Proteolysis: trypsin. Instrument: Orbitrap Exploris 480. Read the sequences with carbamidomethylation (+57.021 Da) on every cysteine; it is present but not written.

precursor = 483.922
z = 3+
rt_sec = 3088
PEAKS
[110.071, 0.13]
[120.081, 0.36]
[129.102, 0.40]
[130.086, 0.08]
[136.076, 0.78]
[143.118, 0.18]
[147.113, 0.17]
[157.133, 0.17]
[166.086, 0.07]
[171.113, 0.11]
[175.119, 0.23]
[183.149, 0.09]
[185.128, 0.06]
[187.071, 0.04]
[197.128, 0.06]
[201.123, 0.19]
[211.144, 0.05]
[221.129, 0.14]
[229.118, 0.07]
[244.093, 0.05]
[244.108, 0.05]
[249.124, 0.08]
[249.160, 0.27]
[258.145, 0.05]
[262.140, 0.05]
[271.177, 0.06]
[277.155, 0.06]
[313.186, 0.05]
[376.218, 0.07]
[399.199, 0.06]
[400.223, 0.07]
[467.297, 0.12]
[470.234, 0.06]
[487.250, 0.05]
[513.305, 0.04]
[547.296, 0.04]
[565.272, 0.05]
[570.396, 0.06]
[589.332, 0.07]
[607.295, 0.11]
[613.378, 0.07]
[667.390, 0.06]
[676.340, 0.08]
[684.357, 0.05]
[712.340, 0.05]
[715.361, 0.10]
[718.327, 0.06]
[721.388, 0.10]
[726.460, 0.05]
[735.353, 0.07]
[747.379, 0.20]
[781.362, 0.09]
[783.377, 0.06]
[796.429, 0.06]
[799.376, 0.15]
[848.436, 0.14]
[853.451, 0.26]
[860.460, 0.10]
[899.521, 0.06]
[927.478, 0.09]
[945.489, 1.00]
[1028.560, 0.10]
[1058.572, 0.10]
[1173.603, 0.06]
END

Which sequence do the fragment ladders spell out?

Taking the precursor at m/z 483.922 with its charge of 3+, we get a neutral mass of 1448.744 Da.

Reading the y ions from the C-terminus, with water plus a proton (19.018) as the start:
y1 147.113: +128.095 = K
y2 262.140: +115.027 = D
y3 399.199: +137.059 = H
y4 470.234: +71.035 = A
y5 607.295: +137.061 = H
y6 735.353: +128.058 = Q
y7 848.436: +113.083 = L/I
y8 945.489: +97.053 = P
y9 1058.572: +113.083 = L/I
y10 1173.603: +115.031 = D
MH+ - last y ion: 276.15 = a gap that could be L/I + Y

From these steps alone: {276.15}DLPLQHAHDK. Mass does not tell L from I, so L stands for either.

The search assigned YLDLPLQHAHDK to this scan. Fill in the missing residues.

276.15 = YL (calculated 276.147)
Whole peptide: calculated 1448.741 Da, measured 1448.744.

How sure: 99%
What each peak is:
147.113 → y1
262.140 → y2
399.199 → y3
470.234 → y4
607.295 → y5
735.353 → y6
848.436 → y7
945.489 → y8
1058.572 → y9
1173.603 → y10
277.155 → b2
129.102 → y1-H2O
130.086 → y1-NH3
718.327 → y6-NH3
927.478 → y8-H2O
487.250 → b4-H2O
249.160 → a2
183.149 → int LP-CO
201.123 → int LD-CO
211.144 → int LP
229.118 → int LD
547.296 → int PLQHA
684.357 → int PLQHAH
110.071 → Imm-H
136.076 → Imm-Y